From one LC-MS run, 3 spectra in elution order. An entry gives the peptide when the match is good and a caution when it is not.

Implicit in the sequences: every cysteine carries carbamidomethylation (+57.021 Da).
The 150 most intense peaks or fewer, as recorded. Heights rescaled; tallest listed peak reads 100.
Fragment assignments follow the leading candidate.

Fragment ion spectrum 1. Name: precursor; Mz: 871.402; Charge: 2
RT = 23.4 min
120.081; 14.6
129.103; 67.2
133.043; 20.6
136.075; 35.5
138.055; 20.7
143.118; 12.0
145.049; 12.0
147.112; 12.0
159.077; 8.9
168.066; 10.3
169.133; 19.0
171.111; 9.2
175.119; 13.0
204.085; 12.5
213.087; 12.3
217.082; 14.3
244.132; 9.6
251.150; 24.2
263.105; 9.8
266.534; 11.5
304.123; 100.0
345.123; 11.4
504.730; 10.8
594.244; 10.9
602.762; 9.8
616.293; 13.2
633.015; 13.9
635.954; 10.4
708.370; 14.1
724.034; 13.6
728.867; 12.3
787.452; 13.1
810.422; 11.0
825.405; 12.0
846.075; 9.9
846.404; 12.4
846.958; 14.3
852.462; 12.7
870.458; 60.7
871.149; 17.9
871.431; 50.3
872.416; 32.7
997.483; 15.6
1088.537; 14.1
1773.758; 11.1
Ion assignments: no ion series assigned
Peptide call: none found

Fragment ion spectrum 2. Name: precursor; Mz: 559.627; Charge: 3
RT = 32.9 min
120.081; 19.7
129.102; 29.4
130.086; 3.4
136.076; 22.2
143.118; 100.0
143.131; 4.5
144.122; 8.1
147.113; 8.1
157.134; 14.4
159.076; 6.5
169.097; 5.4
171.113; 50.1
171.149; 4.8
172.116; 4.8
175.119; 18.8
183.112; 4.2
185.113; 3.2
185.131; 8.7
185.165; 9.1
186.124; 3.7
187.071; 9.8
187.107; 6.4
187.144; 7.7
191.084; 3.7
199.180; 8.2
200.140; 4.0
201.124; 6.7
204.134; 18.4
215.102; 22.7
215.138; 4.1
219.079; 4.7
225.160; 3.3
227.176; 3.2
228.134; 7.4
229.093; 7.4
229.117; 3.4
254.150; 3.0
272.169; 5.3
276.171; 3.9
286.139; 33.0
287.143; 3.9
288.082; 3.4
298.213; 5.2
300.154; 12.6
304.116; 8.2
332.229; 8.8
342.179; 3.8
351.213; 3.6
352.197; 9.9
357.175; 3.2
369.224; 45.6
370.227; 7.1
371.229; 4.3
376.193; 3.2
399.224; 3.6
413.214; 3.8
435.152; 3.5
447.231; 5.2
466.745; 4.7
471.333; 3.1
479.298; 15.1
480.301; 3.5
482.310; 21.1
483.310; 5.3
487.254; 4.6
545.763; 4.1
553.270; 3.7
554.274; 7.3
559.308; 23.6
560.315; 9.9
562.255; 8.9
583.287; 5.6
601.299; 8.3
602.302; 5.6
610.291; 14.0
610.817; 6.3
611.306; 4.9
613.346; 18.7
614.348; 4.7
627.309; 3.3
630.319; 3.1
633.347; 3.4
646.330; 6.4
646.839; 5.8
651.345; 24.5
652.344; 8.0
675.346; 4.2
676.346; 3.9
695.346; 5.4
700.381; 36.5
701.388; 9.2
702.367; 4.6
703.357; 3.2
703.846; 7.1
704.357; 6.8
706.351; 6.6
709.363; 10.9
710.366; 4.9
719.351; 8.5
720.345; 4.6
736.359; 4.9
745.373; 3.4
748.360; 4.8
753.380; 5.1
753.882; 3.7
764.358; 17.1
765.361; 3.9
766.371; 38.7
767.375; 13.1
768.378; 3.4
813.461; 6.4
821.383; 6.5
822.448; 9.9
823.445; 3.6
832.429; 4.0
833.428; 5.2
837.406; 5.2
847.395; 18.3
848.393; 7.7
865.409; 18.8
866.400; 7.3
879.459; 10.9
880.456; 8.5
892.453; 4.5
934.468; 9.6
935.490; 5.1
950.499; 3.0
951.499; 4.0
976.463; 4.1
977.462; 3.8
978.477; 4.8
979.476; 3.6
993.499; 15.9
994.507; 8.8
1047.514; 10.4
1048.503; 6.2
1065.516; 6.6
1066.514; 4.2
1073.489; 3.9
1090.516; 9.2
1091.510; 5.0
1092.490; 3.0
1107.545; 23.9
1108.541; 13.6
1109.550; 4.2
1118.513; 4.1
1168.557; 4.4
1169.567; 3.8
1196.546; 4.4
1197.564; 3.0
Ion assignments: no ion series assigned
Peptide call: unidentified

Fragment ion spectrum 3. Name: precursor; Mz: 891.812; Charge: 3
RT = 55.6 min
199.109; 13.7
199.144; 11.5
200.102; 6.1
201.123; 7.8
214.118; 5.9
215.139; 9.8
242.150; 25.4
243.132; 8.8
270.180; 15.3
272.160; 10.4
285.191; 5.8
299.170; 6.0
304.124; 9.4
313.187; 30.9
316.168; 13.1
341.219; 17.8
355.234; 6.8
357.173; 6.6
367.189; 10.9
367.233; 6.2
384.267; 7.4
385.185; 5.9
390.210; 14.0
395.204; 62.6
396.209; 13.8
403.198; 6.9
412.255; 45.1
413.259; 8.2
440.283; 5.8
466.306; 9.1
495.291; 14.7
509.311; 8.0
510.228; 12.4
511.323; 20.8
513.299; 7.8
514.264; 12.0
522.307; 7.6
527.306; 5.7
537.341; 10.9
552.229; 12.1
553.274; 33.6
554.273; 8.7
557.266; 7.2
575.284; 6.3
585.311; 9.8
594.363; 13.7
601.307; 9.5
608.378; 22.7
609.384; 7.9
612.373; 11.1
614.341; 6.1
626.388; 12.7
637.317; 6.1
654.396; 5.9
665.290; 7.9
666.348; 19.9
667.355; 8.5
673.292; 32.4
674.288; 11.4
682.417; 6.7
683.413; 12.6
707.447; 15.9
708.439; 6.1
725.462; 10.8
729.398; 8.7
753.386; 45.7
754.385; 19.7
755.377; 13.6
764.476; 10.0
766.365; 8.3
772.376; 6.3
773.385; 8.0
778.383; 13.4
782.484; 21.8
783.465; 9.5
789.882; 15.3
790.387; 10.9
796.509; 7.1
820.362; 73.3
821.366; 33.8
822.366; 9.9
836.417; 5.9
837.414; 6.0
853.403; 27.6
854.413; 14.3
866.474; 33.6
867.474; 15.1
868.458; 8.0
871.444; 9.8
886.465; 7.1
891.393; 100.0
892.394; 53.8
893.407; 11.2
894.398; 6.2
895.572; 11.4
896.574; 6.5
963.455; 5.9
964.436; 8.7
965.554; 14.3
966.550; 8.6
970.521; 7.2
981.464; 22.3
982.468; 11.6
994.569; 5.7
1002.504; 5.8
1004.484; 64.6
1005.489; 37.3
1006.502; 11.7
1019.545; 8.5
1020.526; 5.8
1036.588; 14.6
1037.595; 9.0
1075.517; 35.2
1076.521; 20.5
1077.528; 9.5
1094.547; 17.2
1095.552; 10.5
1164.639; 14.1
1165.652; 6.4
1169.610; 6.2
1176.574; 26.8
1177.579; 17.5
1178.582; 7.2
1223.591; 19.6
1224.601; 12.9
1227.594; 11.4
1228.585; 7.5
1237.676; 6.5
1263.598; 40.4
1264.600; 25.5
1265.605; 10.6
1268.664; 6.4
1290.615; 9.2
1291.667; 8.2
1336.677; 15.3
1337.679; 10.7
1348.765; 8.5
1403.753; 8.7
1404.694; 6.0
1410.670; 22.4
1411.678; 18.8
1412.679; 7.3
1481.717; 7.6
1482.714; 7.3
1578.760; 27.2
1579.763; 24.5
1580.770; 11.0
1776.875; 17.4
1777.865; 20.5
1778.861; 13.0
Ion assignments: no ion series assigned
Peptide call: unidentified

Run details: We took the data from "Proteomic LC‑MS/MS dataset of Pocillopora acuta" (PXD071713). The sample was sourced from Pocillopora acuta. The sample: material: whole larvae (pool of 10); time: stage 4 settler. Protease: trypsin. Instrument: Q Exactive HF, HCD.